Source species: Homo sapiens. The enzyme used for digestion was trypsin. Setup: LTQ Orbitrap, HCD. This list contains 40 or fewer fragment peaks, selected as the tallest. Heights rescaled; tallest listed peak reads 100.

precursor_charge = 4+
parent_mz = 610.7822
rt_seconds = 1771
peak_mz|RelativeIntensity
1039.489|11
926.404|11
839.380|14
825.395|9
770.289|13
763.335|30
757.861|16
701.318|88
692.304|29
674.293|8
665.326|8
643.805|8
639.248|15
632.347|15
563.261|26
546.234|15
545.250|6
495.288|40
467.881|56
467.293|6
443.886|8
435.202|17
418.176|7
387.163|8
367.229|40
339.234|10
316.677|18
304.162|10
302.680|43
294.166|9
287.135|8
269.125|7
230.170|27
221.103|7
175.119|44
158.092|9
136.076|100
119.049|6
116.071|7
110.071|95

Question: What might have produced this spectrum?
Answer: [TMT6plex]-HQHMHDRDDLYAEQMER
Conf.: almost certain, 99%
Other possibilities: none

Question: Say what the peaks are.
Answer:
mz,ion
110.071,imm(H)
136.076,imm(Y)
158.092,y1-NH3+
175.119,y1+
230.170,cleaved tag
287.135,y2-NH3+
304.162,y2+
316.677,b3++
339.234,a1+
367.229,b1+
387.163,DRD internal
418.176,y3-NH3+
435.202,y3+
467.293,a2+
467.881,b9+++
495.288,b2+
545.250,y4-H2O+
546.234,y4-NH3+
563.261,y4+
632.347,b3+
643.805,b8++
674.293,y5-H2O+
692.304,y5+
701.318,b9++
757.861,b10++
763.335,y6+
926.404,y7+
1039.489,y8+